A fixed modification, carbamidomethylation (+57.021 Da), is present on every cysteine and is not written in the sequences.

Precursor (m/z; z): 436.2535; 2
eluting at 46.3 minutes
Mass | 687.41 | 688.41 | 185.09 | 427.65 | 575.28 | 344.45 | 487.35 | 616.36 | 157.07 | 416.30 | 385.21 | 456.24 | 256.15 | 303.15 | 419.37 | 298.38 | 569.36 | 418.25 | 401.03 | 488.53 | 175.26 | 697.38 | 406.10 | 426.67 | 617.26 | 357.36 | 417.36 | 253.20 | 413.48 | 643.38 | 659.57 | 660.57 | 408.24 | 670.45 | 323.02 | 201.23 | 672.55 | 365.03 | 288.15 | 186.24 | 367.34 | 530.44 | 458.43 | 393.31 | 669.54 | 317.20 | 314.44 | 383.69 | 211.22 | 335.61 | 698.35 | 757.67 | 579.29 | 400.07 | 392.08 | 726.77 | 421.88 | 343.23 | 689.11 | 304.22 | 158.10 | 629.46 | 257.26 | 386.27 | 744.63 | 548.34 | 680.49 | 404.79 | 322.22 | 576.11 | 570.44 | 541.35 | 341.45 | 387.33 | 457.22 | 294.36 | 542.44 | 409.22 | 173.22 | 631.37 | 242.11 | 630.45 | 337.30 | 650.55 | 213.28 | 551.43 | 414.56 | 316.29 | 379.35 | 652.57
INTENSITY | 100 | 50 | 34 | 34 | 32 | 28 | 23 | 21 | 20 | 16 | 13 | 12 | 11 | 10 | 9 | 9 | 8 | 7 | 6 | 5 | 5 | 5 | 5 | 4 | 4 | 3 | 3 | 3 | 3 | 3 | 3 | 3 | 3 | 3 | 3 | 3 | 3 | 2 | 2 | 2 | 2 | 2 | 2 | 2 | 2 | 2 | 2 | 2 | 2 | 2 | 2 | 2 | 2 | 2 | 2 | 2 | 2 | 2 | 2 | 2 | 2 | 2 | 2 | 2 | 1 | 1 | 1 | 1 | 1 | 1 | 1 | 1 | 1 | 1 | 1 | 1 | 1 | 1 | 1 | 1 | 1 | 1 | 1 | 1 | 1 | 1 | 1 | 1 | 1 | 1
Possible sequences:
- ALAEALQR 0.99
Elemental formula: C37H66N12O12
Matched intensity: 70%
Cleavages seen: 6 of 7
Protein's organism: Myxococcus xanthus
Precursor neutral mass: 870.492 Da
Residues the ladder does not order: A1-L2
Ion assignments:
m/z 157.07: y1-H2O or a2
m/z 175.26: y1
m/z 185.09: b2
m/z 256.15: b3
m/z 303.15: y2
m/z 344.45: y6++
m/z 385.21: b4
m/z 386.27: b4 iso1
m/z 416.30: y3
m/z 417.36: y3 iso1
m/z 427.65: precursor-H2O++
m/z 456.24: b5
m/z 457.22: b5 iso1
m/z 487.35: y4
m/z 488.53: y4 iso1
m/z 569.36: b6
m/z 570.44: b6 iso1
m/z 616.36: y5
m/z 617.26: y5 iso1
m/z 670.45: y6-NH3
m/z 687.41: y6
m/z 688.41: y6 iso1
m/z 697.38: b7
m/z 698.35: b7 iso1

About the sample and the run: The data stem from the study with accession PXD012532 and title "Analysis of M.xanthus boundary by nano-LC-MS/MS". Sample source (organism): Myxococcus xanthus DK 1622. Sample conditions: strain: DK1622; material: colony cells from interaction zone; medium: CTT agar (1.5%); pairing: wild type with wild type (non-boundary); genotype: wild type. Proteins were subjected to digestion with trypsin. Instrument and fragmentation method: LTQ Orbitrap Velos, CID. MS2 resolution: low (0.5 m/z tolerance).